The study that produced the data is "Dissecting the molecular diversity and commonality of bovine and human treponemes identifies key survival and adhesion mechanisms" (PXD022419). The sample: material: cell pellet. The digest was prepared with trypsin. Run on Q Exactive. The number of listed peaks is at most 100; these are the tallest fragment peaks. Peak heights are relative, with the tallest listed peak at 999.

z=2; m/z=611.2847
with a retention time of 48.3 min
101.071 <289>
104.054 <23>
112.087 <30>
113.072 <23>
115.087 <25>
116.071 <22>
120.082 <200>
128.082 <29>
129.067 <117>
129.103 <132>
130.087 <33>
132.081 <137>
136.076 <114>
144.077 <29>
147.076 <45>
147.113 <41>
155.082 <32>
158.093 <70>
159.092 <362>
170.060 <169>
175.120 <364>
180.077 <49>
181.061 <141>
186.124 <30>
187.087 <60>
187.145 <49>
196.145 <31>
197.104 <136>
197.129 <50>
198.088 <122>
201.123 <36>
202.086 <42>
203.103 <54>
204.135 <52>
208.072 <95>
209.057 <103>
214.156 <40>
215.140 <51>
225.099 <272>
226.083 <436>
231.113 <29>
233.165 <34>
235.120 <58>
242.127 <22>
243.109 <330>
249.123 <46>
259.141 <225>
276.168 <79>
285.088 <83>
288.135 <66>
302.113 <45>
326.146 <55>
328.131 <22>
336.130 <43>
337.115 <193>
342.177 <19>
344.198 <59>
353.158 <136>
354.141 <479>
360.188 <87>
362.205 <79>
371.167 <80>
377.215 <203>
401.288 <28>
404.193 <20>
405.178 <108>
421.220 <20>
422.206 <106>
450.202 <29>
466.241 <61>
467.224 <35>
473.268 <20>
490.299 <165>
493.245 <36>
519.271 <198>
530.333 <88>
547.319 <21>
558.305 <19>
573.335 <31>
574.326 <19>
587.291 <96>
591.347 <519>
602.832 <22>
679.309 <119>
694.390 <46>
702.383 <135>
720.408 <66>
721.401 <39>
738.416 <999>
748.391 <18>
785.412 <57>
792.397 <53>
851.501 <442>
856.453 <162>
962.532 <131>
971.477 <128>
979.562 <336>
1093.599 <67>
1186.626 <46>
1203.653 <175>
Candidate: WDAM(ox)GDELLR
Confidence: high, 90%
Molecular formula: C52H80N14O18S
Theoretical neutral mass: 1220.5496 Da
Mass error: +4.3 ppm
Intensity explained: 13%
From protein: Proline--tRNA ligase (proS, A0A0B7H3D2)
Peak assignments: 104.054: Imm-M; 112.087: Imm-R-NH3; 158.093: y1-NH3; 159.092: Imm-W; 175.120: y1; 302.113: b2; 401.288: y3; 530.333: y4; 702.383: y6; 856.453: y8-CH4SO; 971.477: y9-CH4SO
Likely interfering peptide: QNQLFTLTTR (2+), giving 243.109: b2; 276.168: y2; 371.167: b3; 377.215: y3; 490.299: y4; 591.347: y5; 738.416: y6; 851.501: y7; 979.562: y8; 1093.599: y9